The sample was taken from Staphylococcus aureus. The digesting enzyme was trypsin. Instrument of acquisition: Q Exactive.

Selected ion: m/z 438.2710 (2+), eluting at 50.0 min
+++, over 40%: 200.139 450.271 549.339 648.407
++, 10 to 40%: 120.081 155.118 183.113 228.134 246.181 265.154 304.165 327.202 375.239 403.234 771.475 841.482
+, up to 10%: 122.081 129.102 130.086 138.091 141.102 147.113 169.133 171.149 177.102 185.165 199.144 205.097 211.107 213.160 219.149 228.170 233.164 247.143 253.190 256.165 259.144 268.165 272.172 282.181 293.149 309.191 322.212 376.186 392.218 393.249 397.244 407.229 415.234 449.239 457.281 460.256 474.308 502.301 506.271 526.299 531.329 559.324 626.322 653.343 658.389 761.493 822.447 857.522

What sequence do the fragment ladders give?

For precursor m/z 438.2710 and charge 2+: neutral mass 874.527 Da.

We read the y series from the C-terminus, starting from water plus a proton (19.018):
y1 147.113: +128.095 = K
y2 246.181: +99.068 = V
y3 393.249: +147.068 = F
y4 450.271: +57.022 = G
y5 549.339: +99.068 = V
y6 648.407: +99.068 = V
y7 761.493: +113.086 = L/I
End of the y ladder to MH+: 114.04 = N

The b-ion series, read from the N-terminus, with a start of 1.007 (one proton):
b2 228.134: +227.127 = a gap (could be A + R, or L/I + N, or Q + V, in either order)
b3 327.202: +99.068 = V

The spectrum is assigned to NLVVGFVK, calculated mass 874.528 Da. Note that the steps do not separate L from I.

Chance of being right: 0.99
Peak annotations:
120.08,Imm-F
129.10,y1-H2O
130.09,y1-NH3
147.11,y1
171.15,int VV-CO
177.10,int GF-CO
185.17,int LV-CO
199.14,int VV
200.14,a2
205.10,int GF
211.11,b2-NH3
213.16,int LV
219.15,int FV-CO
228.13,b2
228.17,y2-H2O
246.18,y2
247.14,int FV
256.17,int VVG
304.17,int VGF
309.19,b3-H2O
327.20,b3
375.24,y3-H2O
393.25,y3
403.23,int VVGF
450.27,y4
549.34,y5
648.41,y6
761.49,y7